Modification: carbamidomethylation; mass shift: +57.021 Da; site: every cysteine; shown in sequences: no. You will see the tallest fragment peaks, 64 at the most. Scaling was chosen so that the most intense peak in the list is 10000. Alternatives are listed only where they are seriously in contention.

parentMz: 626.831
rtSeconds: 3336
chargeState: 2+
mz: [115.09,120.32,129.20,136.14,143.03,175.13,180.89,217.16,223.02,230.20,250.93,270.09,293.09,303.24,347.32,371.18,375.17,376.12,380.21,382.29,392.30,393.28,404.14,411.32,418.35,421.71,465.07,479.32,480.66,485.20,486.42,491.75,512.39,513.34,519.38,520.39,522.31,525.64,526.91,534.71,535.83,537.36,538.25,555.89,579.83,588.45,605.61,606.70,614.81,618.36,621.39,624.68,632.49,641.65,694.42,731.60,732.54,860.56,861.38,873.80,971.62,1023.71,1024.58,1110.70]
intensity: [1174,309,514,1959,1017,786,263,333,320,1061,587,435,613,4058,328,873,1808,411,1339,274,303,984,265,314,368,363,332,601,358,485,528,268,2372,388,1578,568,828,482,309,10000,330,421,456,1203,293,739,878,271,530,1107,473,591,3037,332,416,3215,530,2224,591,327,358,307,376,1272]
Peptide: [+43.0058]-VSYEVLTDKR
How sure: 85%
Competing matches: anything else, 15%
PTMs: carbamylation on the N-terminus; Chemical formula: C54H89N15O19; Share of listed intensity explained: 53%; Bonds covered: 9 of 9; Species: Methylorubrum extorquens
Matched peaks: 115.09 = a1; 136.14 = imm(Y); 143.03 = b1; 175.13 = y1; 230.20 = b2; 303.24 = y2; 375.17 = b3-H2O; 376.12 = b3-H2O isotope; 393.28 = b3; 418.35 = y3; 512.39 = y8 2+; 519.38 = y4; 520.39 = y4 isotope; 522.31 = b4; 555.89 = y9 2+; 621.39 = b5; 632.49 = y5; 731.60 = y6; 732.54 = y6 isotope; 860.56 = y7; 861.38 = y7 isotope; 1023.71 = y8; 1110.70 = y9

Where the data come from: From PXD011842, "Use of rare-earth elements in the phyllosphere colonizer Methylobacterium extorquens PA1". Origin (species): Methylorubrum extorquens PA1. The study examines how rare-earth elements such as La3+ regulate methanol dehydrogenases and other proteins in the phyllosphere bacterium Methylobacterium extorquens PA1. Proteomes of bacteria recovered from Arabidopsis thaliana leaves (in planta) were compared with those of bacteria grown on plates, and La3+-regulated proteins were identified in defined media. Sample details: strain: PA1; material: bacterial cells. The proteins had been digested by trypsin. The peptide ions were fragmented by HCD; the mass spectrometer was Orbitrap Fusion. Fragment masses are of low resolution, good to about 0.5 m/z.